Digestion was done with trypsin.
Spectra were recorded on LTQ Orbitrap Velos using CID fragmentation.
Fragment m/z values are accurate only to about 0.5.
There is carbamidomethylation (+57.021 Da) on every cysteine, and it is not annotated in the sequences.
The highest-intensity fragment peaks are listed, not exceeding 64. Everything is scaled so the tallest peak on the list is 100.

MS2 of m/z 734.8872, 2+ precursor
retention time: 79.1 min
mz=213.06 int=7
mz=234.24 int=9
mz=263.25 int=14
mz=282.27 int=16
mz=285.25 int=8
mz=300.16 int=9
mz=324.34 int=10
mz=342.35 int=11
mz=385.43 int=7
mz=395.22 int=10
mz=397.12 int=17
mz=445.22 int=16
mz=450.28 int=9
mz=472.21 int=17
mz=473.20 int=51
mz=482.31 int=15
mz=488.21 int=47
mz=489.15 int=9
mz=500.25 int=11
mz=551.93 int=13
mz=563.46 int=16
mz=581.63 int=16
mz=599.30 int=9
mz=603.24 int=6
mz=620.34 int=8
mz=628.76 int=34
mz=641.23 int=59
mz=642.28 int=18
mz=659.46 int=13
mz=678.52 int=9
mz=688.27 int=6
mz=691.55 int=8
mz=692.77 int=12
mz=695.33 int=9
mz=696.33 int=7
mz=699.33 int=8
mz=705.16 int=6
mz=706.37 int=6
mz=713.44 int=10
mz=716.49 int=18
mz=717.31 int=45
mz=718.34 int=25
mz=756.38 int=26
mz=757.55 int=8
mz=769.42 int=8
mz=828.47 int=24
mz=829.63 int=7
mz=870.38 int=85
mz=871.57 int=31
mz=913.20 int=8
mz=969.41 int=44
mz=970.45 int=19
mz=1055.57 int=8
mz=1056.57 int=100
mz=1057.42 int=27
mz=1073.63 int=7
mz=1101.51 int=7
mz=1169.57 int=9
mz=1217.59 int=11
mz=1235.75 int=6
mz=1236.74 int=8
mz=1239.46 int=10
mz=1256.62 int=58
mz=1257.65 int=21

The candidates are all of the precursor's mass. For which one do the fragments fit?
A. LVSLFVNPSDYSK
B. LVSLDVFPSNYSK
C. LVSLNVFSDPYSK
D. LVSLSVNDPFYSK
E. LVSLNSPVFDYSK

Option: D; peptide: LVSLSVNDPFYSK. The matched b and y ions number 14 for A, 12 for B, 12 for C, 18 for D and 12 for E.

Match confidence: 99%
Annotation:
1056.57 → y9
870.38 → y7
641.23 → y5
1256.62 → y11
969.41 → y8
628.76 → y11++
871.57 → y7 isotope
1057.42 → y9 isotope
756.38 → y6
828.47 → b8
1257.65 → y11 isotope
970.45 → y8 isotope
642.28 → y5 isotope
397.12 → y3
472.21 → a5
282.27 → b3-H2O
482.31 → b5-H2O
1217.59 → b11-H2O
500.25 → b5
395.22 → b4-H2O
713.44 → b7
599.30 → b6
695.33 → b7-H2O
234.24 → y2
1169.57 → y10
678.52 → y12++
300.16 → b3
757.55 → y6 isotope
1055.57 → b10-NH3
213.06 → b2
829.63 → b8 isotope
385.43 → a4
1235.75 → b11